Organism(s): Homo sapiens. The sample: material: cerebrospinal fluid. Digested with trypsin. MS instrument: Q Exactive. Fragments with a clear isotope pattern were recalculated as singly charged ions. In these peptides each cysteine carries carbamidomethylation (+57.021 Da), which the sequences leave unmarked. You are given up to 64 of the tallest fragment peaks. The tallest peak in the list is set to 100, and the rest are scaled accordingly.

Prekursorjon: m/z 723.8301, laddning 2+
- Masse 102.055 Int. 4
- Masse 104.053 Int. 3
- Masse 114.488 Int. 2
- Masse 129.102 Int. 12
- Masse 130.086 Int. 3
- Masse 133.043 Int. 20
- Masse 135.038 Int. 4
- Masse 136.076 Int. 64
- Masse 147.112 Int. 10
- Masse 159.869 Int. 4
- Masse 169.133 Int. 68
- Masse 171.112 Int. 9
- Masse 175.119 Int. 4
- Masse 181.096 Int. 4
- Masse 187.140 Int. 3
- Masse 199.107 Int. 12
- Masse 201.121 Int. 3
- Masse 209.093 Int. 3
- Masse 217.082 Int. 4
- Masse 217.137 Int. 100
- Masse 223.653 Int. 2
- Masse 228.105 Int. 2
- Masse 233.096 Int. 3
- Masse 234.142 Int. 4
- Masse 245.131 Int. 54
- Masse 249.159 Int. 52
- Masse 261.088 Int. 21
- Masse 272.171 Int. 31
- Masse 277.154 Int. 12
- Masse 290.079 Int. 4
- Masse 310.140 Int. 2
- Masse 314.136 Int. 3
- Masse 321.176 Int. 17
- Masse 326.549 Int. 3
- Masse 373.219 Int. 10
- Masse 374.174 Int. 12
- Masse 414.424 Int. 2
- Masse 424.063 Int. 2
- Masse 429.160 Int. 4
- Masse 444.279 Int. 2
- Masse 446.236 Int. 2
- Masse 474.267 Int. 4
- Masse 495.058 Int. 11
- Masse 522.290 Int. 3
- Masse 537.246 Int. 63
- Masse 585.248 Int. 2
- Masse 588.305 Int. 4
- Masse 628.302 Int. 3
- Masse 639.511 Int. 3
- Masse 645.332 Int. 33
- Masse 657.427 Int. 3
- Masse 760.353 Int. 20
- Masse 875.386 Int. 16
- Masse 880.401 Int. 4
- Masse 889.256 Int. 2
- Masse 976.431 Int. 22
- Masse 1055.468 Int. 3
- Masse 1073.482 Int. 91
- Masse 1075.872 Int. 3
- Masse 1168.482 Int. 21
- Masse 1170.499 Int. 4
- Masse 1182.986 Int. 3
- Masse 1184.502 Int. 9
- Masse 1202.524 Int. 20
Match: LMEPTDDGNTTPR
Confidence in the match: 0.99
Other contenders: nothing close
Modified residues: none
Formula: C58H95N17O24S
Precursor error: -0.0 ppm
Intensity explained: 60%
Bond coverage: 11 of 12
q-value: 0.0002
Precursor neutral mass: 1445.646 Da
Specificity: one end was not made by the enzyme
Order not shown by the fragments: L1-M2
Assignments:
mz,ion
102.055,imm. E
104.053,imm. M
171.112,internal PT-CO
175.119,y1
181.096,internal PT-H2O
199.107,internal PT
217.082,internal TD
217.137,a2
233.096,internal ME-CO
245.131,b2
261.088,internal ME
272.171,y2
314.136,internal PTD
373.219,y3
374.174,b3
429.160,internal PTDD
474.267,y4
537.246,y10++
588.305,y5
628.302,y6-NH3
645.332,y6
760.353,y7
875.386,y8
976.431,y9
1055.468,y10-H2O
1073.482,y10
1202.524,y11